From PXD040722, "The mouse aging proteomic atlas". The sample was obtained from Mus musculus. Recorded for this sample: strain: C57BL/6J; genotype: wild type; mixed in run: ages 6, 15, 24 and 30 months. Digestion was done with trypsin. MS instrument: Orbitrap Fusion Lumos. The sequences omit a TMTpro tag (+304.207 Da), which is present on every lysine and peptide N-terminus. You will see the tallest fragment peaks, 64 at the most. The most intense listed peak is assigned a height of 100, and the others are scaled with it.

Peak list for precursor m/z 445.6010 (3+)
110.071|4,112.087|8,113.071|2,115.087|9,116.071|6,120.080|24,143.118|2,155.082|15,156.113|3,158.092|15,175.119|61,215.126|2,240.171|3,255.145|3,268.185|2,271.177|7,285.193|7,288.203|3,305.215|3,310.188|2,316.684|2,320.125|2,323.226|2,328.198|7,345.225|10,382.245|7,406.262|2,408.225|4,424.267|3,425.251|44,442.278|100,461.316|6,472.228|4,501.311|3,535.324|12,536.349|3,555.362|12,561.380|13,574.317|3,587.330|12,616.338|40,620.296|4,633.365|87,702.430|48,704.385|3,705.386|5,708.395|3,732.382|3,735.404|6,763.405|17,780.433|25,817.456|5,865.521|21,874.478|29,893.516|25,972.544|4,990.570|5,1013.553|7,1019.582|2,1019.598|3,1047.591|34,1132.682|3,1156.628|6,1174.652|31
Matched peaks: y1 +R (175.119), y2 +L (288.203), y3 +G (345.225), y4 +P (442.278), y5 +I (555.362), y6 +F (702.430), y7 +D (817.456), y8 +G (874.478), b1 +R (461.316), b3 +GD (633.365), b4 +F (780.433), b5 +I (893.516), b6 +P (990.570), b7 +G (1047.591), y1-17 (158.092), y2-17 (271.177), y3-17 (328.198), y4-18 (424.267), y4-17 (425.251), b2-17 (501.311), b3-17 (616.338), b4-17 (763.405), a5 (865.521), a7 (1019.598), int PG (155.082), int GDF (320.125), imm(R-17) (112.087), imm(F) (120.080), cleaved tag (305.215)
Possible sequences:
1. RGDFIPGLR (99%)
Modified residues: only the fixed ones
Calculated mass: 1333.7791 Da
Intensity explained: 78%
Protein: Pyruvate dehydrogenase E1 component subunit alpha, somatic form, mitochondrial (Pdha1, P35486)
Protein's organism: Mus musculus
Precursor neutral mass: 1333.781 Da